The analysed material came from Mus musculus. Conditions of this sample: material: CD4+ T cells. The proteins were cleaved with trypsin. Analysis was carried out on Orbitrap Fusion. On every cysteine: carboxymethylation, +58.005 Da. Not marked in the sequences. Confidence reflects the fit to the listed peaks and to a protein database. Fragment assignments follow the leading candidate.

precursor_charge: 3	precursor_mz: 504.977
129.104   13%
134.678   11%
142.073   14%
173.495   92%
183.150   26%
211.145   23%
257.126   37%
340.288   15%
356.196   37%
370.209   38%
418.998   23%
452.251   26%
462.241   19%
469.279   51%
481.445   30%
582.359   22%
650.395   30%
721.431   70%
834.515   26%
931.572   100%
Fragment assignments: 931.57 y8, 721.43 y6, 469.28 b5, 370.21 int AGQL, 356.20 b4, 257.13 int AGQ, 650.40 y5, 452.25 b5-NH3, 834.52 y7, 183.15 int LP-CO, 211.15 int LP, 582.36 b6, 462.24 int LAYN, 129.10 y1-H2O
Possible sequences:
#1 VAGQLLPLAYNLLK - fairly high, 90%
Elemental formula: C72H121N17O18 | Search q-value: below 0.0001 | Measured neutral mass: 1511.909 Da | Stretches of unproven order: V1-Q4, Y10-K14